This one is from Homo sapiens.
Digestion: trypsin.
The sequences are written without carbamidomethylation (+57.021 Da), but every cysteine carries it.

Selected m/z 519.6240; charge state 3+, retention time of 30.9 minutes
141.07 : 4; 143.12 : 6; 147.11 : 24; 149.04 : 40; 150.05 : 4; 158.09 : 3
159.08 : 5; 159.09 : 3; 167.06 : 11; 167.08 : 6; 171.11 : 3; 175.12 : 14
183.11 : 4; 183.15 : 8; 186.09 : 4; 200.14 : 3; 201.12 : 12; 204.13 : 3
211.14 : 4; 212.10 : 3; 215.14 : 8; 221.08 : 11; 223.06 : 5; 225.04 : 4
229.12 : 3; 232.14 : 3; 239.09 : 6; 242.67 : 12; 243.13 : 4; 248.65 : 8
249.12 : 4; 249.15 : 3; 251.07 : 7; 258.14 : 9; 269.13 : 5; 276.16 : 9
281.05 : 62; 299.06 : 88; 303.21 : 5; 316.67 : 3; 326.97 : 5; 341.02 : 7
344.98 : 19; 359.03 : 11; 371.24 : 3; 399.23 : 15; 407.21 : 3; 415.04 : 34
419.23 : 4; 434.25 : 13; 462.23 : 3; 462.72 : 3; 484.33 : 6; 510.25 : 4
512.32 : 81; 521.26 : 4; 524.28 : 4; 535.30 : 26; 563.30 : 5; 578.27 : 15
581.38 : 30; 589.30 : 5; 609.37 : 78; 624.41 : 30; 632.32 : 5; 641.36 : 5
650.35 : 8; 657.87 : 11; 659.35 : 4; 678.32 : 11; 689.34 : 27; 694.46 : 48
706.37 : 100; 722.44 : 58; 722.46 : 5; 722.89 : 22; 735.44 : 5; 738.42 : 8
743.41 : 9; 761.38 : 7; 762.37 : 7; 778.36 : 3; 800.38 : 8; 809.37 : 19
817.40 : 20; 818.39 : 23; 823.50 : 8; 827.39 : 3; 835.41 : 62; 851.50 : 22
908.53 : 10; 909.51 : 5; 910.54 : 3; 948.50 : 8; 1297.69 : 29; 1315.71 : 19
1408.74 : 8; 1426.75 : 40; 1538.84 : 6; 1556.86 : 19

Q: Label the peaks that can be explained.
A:
mz,ion
147.11,y1 +K
303.21,y2 +R
434.25,y3 +M
535.30,y4 +T
706.37,y6 +GN
835.41,y7 +E
948.50,y8 +L
657.87,y11^2 +RLP
243.13,b2 +IE
399.23,b3 +R
512.32,b4 +L
609.37,b5 +P
722.46,b6 +L
851.50,b7 +E
908.53,b8 +G
632.32,y5-NH3
316.67,y5-NH3^2
689.34,y6-NH3
817.40,y7-H2O
818.39,y7-NH3
1426.75,y12-NH3
215.14,a2
371.24,a3
484.33,a4
581.38,a5
694.46,a6
823.50,a7
1556.86,p
183.15,int. LP-CO
211.14,int. LP

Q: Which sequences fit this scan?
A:
* IERLPLEGNTMRK, 0.99

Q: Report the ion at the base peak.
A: The ion y6 gives the peak at m/z 706.37; it corresponds to the last 6 residues (GNTMRK), charge 1+.

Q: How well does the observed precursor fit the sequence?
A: -0.2 ppm, based on a calculated m/z of 519.6241.

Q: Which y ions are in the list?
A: y1, y2, y3, y4, y6, y7, y8 and y11.

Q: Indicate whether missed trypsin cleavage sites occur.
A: Cleavage did not occur after R3 and R12; the total is 2.